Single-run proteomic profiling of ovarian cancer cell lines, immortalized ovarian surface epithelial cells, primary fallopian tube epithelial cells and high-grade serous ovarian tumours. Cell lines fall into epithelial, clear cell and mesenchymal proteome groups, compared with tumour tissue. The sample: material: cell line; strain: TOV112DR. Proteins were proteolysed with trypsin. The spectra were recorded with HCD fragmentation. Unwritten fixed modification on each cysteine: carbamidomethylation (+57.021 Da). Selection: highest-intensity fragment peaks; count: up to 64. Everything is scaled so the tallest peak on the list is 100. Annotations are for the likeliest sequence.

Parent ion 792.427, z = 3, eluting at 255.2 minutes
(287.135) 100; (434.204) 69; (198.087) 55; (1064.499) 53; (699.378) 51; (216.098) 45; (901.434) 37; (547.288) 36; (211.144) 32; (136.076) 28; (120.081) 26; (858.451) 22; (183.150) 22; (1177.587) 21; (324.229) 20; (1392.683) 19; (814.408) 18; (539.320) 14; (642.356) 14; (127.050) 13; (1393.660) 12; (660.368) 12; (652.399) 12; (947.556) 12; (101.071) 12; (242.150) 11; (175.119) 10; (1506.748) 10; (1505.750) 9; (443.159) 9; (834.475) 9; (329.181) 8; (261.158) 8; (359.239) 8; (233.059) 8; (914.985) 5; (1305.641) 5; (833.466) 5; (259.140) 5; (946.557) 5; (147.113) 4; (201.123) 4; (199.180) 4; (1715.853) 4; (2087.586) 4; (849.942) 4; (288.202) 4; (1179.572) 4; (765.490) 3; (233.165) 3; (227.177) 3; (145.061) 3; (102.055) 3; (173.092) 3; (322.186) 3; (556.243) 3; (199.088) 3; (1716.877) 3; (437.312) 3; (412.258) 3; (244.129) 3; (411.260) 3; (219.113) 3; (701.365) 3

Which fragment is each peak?
287.14	b3
434.20	b4
198.09	b2-H2O
1064.50	y10
699.38	y7
216.10	b2
901.43	y9
547.29	b5
211.14	int(LP)
136.08	imm. Y
120.08	imm. F
858.45	y16^2+
183.15	int(LP-CO)
1177.59	y11
324.23	int(LLP)
1392.68	y13
814.41	y8
539.32	int(PILSQ)
642.36	y6
660.37	b6
652.40	int(PILSQI)
101.07	imm. Q
242.15	int(QI)
175.12	y1
1506.75	y14 13C
1505.75	y14
329.18	int(LSQ)
261.16	int(FL)
359.24	y3
914.99	y17^2+
1305.64	y12
259.14	a3
201.12	int(LS)
199.18	int(LL-CO)
849.94	y16-NH3^2+
288.20	y2
233.17	int(FL-CO)
227.18	int(LL)
145.06	b1
102.06	imm. E
1716.88	b16-NH3
437.31	int(LLPI)
411.26	int(PILS)
219.11	int(AF)

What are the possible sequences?
* (carb)-TAAFLLPILSQIYSDGPGEALR (prob. 99%)

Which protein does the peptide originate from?
ATP-dependent RNA helicase DDX3X (DDX3X, O00571), residues 231 to 252.

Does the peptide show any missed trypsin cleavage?
None were missed.